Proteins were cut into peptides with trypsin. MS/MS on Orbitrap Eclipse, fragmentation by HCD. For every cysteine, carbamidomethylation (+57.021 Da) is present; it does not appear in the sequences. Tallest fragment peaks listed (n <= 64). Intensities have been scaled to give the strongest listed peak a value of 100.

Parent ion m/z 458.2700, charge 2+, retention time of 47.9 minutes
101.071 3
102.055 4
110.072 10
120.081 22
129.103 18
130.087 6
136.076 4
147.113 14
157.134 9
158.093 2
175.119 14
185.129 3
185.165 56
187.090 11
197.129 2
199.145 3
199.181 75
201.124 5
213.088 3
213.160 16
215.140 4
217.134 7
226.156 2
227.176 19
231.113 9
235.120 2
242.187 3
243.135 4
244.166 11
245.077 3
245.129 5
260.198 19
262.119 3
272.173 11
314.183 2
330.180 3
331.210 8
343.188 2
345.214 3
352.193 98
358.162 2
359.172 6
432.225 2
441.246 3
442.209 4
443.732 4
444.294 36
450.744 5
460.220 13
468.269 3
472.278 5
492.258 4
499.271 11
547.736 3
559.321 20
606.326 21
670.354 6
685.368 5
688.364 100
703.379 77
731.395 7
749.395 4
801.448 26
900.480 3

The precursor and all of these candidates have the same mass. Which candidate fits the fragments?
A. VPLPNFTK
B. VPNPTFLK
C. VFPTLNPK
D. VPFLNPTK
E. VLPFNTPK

Candidate E. Ion matches (b and y): 3 for A, 3 for B, 2 for C, 3 for D and 7 for E.

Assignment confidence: near certain, 98%
Peaks accounted for: 352.193 = y6²⁺, 703.379 = y6, 185.165 = a2, 120.081 = F immonium, 606.326 = y5, 129.103 = y1-H2O, 213.160 = b2, 147.113 = y1, 460.220 = internal-PFNT, 244.166 = y2, 130.087 = y1-NH3, 359.172 = internal-PFN, 685.368 = y6-H2O, 345.214 = y3, 441.246 = y4-H2O, 343.188 = y6-H2O²⁺, 226.156 = y2-H2O
Likely interfering peptide: IIEDLGVR, 2+, precursor 457.77. Ions: 175.119 = y1, 227.176 = b2, 331.210 = y3, 444.294 = y4, 559.321 = y5, 688.364 = y6, 801.448 = y7